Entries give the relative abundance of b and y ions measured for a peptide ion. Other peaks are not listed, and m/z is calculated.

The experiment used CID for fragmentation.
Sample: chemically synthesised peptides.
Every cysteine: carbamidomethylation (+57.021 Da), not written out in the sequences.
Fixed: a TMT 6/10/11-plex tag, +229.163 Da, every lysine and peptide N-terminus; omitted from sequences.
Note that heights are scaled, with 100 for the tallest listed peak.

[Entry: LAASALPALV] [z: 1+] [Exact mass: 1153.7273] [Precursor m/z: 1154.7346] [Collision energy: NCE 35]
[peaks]
343.254=2% "b1+"
399.260=2% "y4+"
414.291=6% "b2+"
485.328=8% "b3+"
572.361=18% "b4+"
643.398=43% "b5+"
756.482=100% "b6+"
812.488=2% "y9+"
853.534=2% "b7+"
924.572=13% "b8+"
1037.656=34% "b9+"

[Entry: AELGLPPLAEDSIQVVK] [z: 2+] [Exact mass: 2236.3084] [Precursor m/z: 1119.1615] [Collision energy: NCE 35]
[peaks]
376.276=6% "y1+"
430.250=13% "b2+"
475.344=5% "y2+"
543.334=11% "b3+"
574.413=4% "y3+"
600.355=47% "b4+"
702.471=5% "y4+"
713.440=69% "b5+"
714.419=21% "y11++"
762.945=17% "y12++"
810.492=4% "b6+"
815.555=2% "y5+"
902.587=20% "y6+"
1017.614=5% "y7+"
1020.629=4% "b8+"
1091.666=3% "b9+"
1146.657=4% "y8+"
1217.694=6% "y9+"
1220.709=3% "b10+"
1330.778=3% "y10+"
1335.736=12% "b11+"
1422.768=1% "b12+"
1427.831=7% "y11+"
1524.883=100% "y12+"
1535.852=2% "b13+"
1637.968=3% "y13+"
1663.910=2% "b14+"
1694.989=6% "y14+"
1762.979=4% "b15+"
1808.073=2% "y15+"
1862.047=5% "b16+"

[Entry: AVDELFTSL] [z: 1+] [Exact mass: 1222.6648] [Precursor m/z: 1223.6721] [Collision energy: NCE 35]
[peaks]
400.276=4% "b2+"
515.303=51% "b3+"
644.345=46% "b4+"
709.377=2% "y6+"
757.429=74% "b5+"
904.498=100% "b6+"
923.472=3% "y8+"
1005.545=67% "b7+"
1092.578=59% "b8+"

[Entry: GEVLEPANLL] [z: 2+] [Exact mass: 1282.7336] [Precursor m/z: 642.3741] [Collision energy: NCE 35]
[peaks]
245.186=3% "y2+"
515.303=3% "b3+"
527.319=83% "y5+"
656.361=9% "y6+"
757.429=100% "b5+"
925.519=6% "b7+"
1039.562=14% "b8+"

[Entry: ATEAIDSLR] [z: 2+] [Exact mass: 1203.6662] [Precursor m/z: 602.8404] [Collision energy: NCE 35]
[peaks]
175.119=5% "y1+"
288.203=2% "y2+"
301.207=7% "b1+"
302.177=1% "y5++"
375.235=89% "y3+"
402.255=4% "b2+"
490.262=4% "y4+"
531.298=29% "b3+"
674.383=15% "y6+"
715.419=14% "b5+"
803.426=4% "y7+"
830.446=100% "b6+"
904.473=12% "y8+"
917.478=13% "b7+"
1030.562=6% "b8+"

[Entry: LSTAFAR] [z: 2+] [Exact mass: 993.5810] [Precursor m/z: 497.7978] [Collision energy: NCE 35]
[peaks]
175.119=39% "y1+"
246.156=3% "y2+"
343.254=34% "b1+"
393.224=6% "y3+"
430.286=12% "b2+"
464.262=10% "y4+"
531.334=16% "b3+"
565.309=12% "y5+"
602.371=79% "b4+"
652.341=69% "y6+"
749.440=100% "b5+"
820.477=81% "b6+"

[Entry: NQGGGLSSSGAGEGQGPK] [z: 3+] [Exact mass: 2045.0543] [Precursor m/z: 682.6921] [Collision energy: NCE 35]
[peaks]
237.168=1% "y2++"
329.708=3% "y4++"
344.213=3% "b1+"
358.219=6% "y5++"
376.276=10% "y1+"
422.740=6% "y6++"
451.251=13% "y7++"
472.272=9% "b2+"
473.328=78% "y2+"
486.769=9% "y8++"
515.280=11% "y9++"
529.293=13% "b3+"
530.350=100% "y3+"
558.796=7% "y10++"
586.315=6% "b4+"
602.312=18% "y11++"
643.336=12% "b5+"
645.828=13% "y12++"
658.409=26% "y4+"
702.370=2% "y13++"
715.430=35% "y5+"
730.881=3% "y14++"
756.420=27% "b6+"
759.391=45% "y15++"
787.902=79% "y16++"
843.452=17% "b7+"
844.473=11% "y6+"
851.932=4% "y17++"
901.494=13% "y7+"
930.484=12% "b8+"
972.531=4% "y8+"
1017.516=10% "b9+"
1029.553=2% "y9+"
1074.538=6% "b10+"
1116.585=2% "y10+"
1145.575=16% "b11+"
1202.596=4% "b12+"
1203.617=3% "y11+"
1331.639=3% "b13+"
1388.660=1% "b14+"

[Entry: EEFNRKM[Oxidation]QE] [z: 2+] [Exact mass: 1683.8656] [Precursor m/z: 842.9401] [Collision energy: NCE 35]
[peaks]
359.213=21% "b1+"
453.238=7% "b5++"
468.760=7% "y5++"
488.255=24% "b2+"
525.782=14% "y6++"
599.316=34% "y7++"
631.867=100% "b6++"
635.324=10% "b3+"
663.837=76% "y8++"
705.384=34% "b7++"
749.367=24% "b4+"
769.414=97% "b8++"
780.412=31% "y4+"
905.468=14% "b5+"
936.513=10% "y5+"
1050.556=7% "y6+"
1197.625=10% "y7+"
1262.726=17% "b6+"
1326.667=10% "y8+"
1409.761=7% "b7+"

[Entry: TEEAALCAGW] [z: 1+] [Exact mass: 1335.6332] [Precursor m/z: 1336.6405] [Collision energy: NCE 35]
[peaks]
460.260=13% "b2+"
589.303=39% "b3+"
660.340=53% "b4+"
731.377=100% "b5+"
844.461=99% "b6+"
1004.492=90% "b7+"
1006.430=1% "y9+"
1075.529=79% "b8+"
1132.551=77% "b9+"

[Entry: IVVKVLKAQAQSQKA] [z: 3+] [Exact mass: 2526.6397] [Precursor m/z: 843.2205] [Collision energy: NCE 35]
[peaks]
343.254=17% "b1+"
442.323=17% "b2+"
447.313=31% "y2+"
449.828=6% "b4++"
495.283=1% "y7++"
499.362=13% "b5++"
530.801=1% "y8++"
541.391=10% "b3+"
555.904=7% "b6++"
575.371=7% "y3+"
662.403=39% "y4+"
709.430=21% "y9++"
734.533=100% "b7++"
765.972=26% "y10++"
770.052=36% "b8++"
790.462=47% "y5+"
815.506=34% "y11++"
861.499=33% "y6+"
869.600=30% "b10++"
898.649=17% "b4+"
933.629=37% "b11++"
977.145=11% "b12++"
989.558=23% "y7+"
994.135=30% "y12++"
997.717=19% "b5+"
1041.174=16% "b13++"
1043.669=36% "y13++"
1060.595=39% "y8+"
1093.204=67% "y14++"
1110.802=17% "b6+"
1417.853=9% "y9+"
1468.059=3% "b7+"
1530.937=10% "y10+"
1539.096=3% "b8+"
1630.005=3% "y11+"
1667.155=1% "b9+"

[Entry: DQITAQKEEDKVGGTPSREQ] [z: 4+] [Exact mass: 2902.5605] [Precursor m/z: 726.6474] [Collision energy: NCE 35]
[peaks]
345.197=15% "b1+"
473.256=9% "b2+"
586.340=9% "b3+"
616.305=15% "y5+"
622.374=15% "b7++"
644.365=86% "y10++"
658.709=58% "b11+++"
673.369=11% "y14+++"
687.387=31% "b4+"
691.731=20% "b12+++"
701.878=12% "y11++"
710.739=15% "b13+++"
716.055=45% "y15+++"
717.353=3% "y6+"
729.746=6% "b14+++"
739.734=8% "y16+++"
751.417=20% "b9++"
758.425=14% "b5+"
763.428=35% "b15+++"
766.399=17% "y12++"
773.417=12% "y17+++"
774.374=9% "y7+"
795.779=5% "b16+++"
808.930=100% "b10++"
811.111=15% "y18+++"
824.790=12% "b17+++"
831.396=43% "y8+"
853.797=22% "y19+++"
886.483=15% "b6+"
919.838=5% "b19+++"
930.464=9% "y9+"
987.559=3% "b11++"
1009.550=5% "y14++"
1065.604=5% "b13++"
1109.097=3% "y16++"
1144.639=3% "b15++"
1159.621=3% "y17++"
1193.165=2% "b16++"
1287.722=6% "y10+"

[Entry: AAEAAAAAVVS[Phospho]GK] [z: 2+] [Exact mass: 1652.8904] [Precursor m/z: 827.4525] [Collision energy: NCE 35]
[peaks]
301.207=9% "b1+"
372.244=12% "b2+"
376.276=80% "y1+"
433.297=71% "y2+"
470.757=4% "y7++"
501.287=35% "b3+"
506.276=8% "y8++"
541.794=9% "y9++"
572.324=32% "b4+"
577.313=8% "y10++"
600.296=24% "y3+"
641.834=6% "y11++"
643.361=42% "b5+"
677.352=4% "y12++"
699.364=26% "y4+"
714.398=81% "b6+"
785.435=87% "b7+"
798.432=35% "y5+"
856.473=67% "b8+"
869.469=16% "y6+"
940.507=22% "y7+"
955.541=100% "b9+"
1011.544=10% "y8+"
1054.609=44% "b10+"
1082.581=9% "y9+"
1153.618=12% "y10+"
1221.608=2% "b11+"
1278.629=26% "b12+"
1282.661=6% "y11+"
1353.698=3% "y12+"

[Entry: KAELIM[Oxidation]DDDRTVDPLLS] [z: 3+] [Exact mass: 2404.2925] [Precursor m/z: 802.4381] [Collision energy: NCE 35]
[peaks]
394.258=9% "b3++"
429.271=11% "y4+"
450.800=9% "b4++"
507.342=9% "b5++"
508.275=4% "y9++"
544.298=9% "y5+"
580.859=4% "b6++"
587.428=11% "b1+"
638.373=100% "b7++"
658.465=4% "b2+"
695.886=20% "b8++"
696.819=13% "y12++"
744.414=4% "y7+"
753.361=16% "y13++"
787.508=4% "b3+"
831.450=4% "b10++"
881.974=2% "b11++"
900.592=9% "b4+"
931.508=18% "b12++"
989.022=100% "b13++"
1013.676=2% "b5+"
1015.542=13% "y9+"
1037.548=7% "b14++"
1094.090=76% "b15++"
1130.569=4% "y10+"
1392.631=2% "y12+"

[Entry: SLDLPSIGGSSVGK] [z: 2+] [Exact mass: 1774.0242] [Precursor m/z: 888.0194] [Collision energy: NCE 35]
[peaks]
317.202=5% "b1+"
376.276=3% "y1+"
430.286=5% "b2+"
433.297=11% "y2+"
532.366=4% "y3+"
545.313=100% "b3+"
559.324=1% "y10++"
619.398=5% "y4+"
658.397=34% "b4+"
706.430=4% "y5+"
755.450=3% "b5+"
763.451=7% "y6+"
820.473=30% "y7+"
842.482=7% "b6+"
933.557=6% "y8+"
955.566=9% "b7+"
1012.588=3% "b8+"
1020.589=7% "y9+"
1069.609=2% "b9+"
1117.641=66% "y10+"
1156.641=2% "b10+"
1230.725=47% "y11+"
1243.673=2% "b11+"
1342.742=4% "b12+"
1345.752=6% "y12+"
1399.763=2% "b13+"
1458.837=2% "y13+"